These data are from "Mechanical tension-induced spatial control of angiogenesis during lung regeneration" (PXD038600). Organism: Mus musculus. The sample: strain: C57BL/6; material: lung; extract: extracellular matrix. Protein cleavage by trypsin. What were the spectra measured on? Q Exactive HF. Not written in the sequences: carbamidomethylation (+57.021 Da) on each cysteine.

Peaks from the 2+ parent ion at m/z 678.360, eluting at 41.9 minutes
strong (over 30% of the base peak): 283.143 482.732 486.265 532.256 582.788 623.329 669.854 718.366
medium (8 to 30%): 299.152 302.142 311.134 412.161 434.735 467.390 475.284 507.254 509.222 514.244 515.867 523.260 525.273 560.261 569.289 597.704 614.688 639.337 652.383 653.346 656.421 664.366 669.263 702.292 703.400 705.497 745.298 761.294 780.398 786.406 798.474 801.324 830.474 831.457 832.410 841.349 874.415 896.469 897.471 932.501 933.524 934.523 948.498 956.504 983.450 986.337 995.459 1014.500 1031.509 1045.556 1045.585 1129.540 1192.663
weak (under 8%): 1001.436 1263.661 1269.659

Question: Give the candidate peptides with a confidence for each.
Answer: YFLTLENTAGVK
Match probability: 99%

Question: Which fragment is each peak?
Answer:
718.366 → y7
669.854 → p-NH3^2
283.143 → a2
525.273 → b4
932.501 → y9
1045.585 → y10
311.134 → b2
831.457 → y8
507.254 → b4-H2O
475.284 → y5
1192.663 → y11

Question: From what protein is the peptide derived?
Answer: Titin (Ttn, A2ASS6), residues 30507 to 30518.

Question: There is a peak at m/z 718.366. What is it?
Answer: The m/z 718.366 peak is y7, meaning the last 7 residues (ENTAGVK), charge 1+.